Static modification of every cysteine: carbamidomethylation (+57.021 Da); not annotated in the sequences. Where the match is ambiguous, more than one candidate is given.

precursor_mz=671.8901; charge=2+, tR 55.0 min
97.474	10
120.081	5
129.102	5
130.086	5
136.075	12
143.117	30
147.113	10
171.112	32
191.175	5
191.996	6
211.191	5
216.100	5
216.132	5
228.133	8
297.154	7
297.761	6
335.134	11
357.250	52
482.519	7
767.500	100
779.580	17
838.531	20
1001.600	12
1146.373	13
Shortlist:
* VAGNYAPTVLPLK	very high, 99%
Modifications: none
Theoretical neutral mass: 1341.7656 Da
Share of listed intensity explained: 77%
Bonds covered: 7 of 12
Residues whose order the peaks leave open: V1-A2, P7-L10, P11-L12
Peak identities: y1-H2O = 129.10, y1-NH3 = 130.09, Imm-Y = 136.08, a2 = 143.12, y1 = 147.11, b2 = 171.11, b3 = 228.13, internal GNY = 335.13, y3 = 357.25, y7 = 767.50, y8 = 838.53, y9 = 1001.60

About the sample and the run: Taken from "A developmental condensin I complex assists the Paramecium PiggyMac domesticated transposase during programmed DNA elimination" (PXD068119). organism=Paramecium tetraurelia. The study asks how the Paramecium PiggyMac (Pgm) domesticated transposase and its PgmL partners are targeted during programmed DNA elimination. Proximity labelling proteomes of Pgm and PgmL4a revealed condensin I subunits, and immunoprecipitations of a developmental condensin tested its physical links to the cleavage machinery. Protein digestion was performed with trypsin. The instrument in this experiment was timsTOF Pro 2.